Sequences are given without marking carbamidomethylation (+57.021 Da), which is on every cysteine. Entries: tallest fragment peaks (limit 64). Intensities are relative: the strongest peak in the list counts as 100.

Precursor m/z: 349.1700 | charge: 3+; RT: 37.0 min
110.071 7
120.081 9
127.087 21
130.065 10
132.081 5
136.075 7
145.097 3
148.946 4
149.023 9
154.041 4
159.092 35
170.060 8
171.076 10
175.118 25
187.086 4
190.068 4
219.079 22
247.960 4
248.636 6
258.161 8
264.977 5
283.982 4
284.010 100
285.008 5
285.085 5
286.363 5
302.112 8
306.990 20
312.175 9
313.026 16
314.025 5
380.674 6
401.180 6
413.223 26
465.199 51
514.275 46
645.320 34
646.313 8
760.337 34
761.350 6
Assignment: VWDMTTHR
Confidence: 90%
Explained intensity: 50%
Cleavages seen: 6 of 7
Protein: GATOR2 complex protein WDR24 (WDR24, Q96S15)
Protein positions: 234-241
Fragment annotation:
465.199: y7-NH3 2+
514.275: y4
159.092: Imm-W
760.337: y6
645.320: y5
413.223: y3
175.118: y1
312.175: y2
302.112: int. WD
258.161: a2
110.071: Imm-H
380.674: y6 2+
248.636: y4-H2O 2+
401.180: b3

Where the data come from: Sample source (organism): Homo sapiens. enzyme=trypsin. The peptide ions were fragmented by HCD.